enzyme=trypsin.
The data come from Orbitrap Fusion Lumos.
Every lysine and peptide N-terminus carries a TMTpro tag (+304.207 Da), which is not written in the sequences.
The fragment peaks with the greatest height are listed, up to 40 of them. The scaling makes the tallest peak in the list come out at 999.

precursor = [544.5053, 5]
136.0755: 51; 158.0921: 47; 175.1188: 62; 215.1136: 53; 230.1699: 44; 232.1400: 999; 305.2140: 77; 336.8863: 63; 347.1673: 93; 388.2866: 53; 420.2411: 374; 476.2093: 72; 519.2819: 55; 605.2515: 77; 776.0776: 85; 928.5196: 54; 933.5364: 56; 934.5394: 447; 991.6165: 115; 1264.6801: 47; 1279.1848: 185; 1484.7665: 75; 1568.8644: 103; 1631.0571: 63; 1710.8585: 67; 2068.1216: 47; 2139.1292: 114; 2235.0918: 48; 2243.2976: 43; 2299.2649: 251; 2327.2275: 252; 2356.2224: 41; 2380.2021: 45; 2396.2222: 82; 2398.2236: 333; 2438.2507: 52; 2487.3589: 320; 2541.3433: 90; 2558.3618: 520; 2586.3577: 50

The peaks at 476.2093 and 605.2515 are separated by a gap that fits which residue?
Spacing 129.0422 -> glutamate (E), residue mass 129.0426.

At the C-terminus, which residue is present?
R, that is, arginine.

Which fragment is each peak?
175.1188 y1; 232.1400 y2; 347.1673 y3; 476.2093 y4; 605.2515 y5; 519.2819 y6 2+; 1264.6801 y8; 1484.7665 y10; 1710.8585 y12; 2299.2649 y14; 420.2411 b1; 336.8863 b3 3+; 1568.8644 b8; 2243.2976 b11; 2487.3589 b13; 158.0921 y1-NH3; 215.1136 y2-NH3; 991.6165 b3-NH3; 136.0755 imm(Y); 305.2140 whole tag

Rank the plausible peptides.
DKRPEGYNLKEEDGR
How sure: confident

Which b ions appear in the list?
b1, b3, b8, b11 and b13.

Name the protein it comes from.
Serine/threonine-protein phosphatase 2A 55 kDa regulatory subunit B alpha isoform (Ppp2r2a, Q6P1F6), residues 128 to 142.